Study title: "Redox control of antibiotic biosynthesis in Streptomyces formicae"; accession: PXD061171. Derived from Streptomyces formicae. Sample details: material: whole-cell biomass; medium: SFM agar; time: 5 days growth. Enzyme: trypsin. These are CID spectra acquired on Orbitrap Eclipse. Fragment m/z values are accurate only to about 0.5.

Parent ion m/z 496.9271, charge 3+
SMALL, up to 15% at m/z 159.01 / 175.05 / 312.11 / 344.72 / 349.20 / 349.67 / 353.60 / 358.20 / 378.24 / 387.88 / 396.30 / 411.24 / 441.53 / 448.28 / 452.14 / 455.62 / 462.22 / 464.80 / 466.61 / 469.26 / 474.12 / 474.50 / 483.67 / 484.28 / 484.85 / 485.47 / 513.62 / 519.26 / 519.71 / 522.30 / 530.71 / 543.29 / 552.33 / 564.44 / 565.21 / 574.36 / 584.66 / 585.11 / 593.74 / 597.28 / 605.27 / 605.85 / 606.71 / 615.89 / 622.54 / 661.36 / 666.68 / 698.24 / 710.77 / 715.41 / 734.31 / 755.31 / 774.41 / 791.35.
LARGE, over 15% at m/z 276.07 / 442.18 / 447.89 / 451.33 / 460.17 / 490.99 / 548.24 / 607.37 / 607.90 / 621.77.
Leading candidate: (tmtpro)-DGAWGTWVHR [probable]
PTMs: a TMTpro tag on the N-terminus
Formula: C62[13C]7H98N18[15N]2O17
Monoisotopic mass: 1487.7594 Da
Precursor mass error: +0.0 ppm
Matched intensity: 16%
Bonds covered: 7 of 9
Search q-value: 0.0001
Precursor neutral mass: 1487.759 Da
Residues whose order the peaks leave open: D1-A3
Annotation: 175.05 = y1 | 312.11 = y2 | 411.24 = y3 | 597.28 = y4 | 698.24 = y5 | 755.31 = y6 | 548.24 = b3 | 734.31 = b4 | 791.35 = b5 | 462.22 = y7-H2O++ | 490.99 = p-H2O+++ | 159.01 = imm W